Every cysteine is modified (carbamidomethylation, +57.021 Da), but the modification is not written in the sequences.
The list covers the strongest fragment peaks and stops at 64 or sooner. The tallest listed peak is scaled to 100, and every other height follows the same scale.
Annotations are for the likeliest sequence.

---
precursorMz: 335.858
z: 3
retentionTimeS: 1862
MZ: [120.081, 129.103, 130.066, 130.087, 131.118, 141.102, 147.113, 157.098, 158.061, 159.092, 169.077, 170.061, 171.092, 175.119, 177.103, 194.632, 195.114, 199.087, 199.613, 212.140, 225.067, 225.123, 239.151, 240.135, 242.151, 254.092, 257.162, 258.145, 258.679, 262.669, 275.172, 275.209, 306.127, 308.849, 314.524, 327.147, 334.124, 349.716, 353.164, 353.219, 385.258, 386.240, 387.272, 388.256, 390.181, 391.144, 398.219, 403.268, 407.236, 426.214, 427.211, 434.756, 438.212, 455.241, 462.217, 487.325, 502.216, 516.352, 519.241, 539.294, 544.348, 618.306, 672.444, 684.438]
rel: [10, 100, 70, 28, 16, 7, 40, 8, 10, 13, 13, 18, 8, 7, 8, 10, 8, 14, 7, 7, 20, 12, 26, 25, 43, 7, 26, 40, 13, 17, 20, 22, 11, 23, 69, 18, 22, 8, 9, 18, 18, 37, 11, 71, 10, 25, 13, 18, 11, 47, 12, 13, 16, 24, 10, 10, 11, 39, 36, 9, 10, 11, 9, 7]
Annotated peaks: 147.113: y1 | 275.209: y2 | 403.268: y3 | 516.352: y4 | 258.679: y4^2 | 672.444: y6 | 334.124: b2 | 391.144: b3 | 129.103: y1-H2O | 130.087: y1-NH3 | 385.258: y3-H2O | 386.240: y3-NH3 | 327.147: b3-CH4SO | 426.214: b4-CH4SO | 306.127: a2 | 314.524: parent-CH4SO^3 | 159.092: imm. W
Ranked matches: {"M[Oxidation]WGVLQKK": 0.55, "KM[Oxidation]WGVLQK": 0.40}
Another sequence also explains some of the peaks.

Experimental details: Organism of origin: Homo sapiens. Peptides were generated by digestion with trypsin. Peptide fragmentation: HCD.